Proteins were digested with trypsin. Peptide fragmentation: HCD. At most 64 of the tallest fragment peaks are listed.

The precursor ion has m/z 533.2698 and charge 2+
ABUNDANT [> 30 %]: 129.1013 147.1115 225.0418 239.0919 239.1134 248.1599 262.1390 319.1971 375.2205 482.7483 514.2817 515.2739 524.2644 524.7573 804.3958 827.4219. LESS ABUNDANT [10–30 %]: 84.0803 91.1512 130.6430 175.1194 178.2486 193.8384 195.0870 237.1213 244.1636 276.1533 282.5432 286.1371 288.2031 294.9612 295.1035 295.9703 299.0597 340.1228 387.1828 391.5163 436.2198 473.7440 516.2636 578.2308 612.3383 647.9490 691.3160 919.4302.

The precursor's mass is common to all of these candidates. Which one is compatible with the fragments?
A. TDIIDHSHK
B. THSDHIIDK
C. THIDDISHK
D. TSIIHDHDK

Selected: B, THSDHIIDK.

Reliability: confident
Ion assignments: 827.4219 is y7 | 239.1134 is b2 | 147.1115 is y1 | 262.1390 is y2 | 482.7483 is y8^2 | 129.1013 is y1-H2O | 524.2644 is precursor-H2O^2 | 524.7573 is precursor-NH3^2 | 804.3958 is b7 | 375.2205 is y3 | 691.3160 is b6 | 578.2308 is b5 | 84.0803 is imm. K-NH3 | 340.1228 is int(HSD) | 473.7440 is y8-H2O^2 | 919.4302 is b8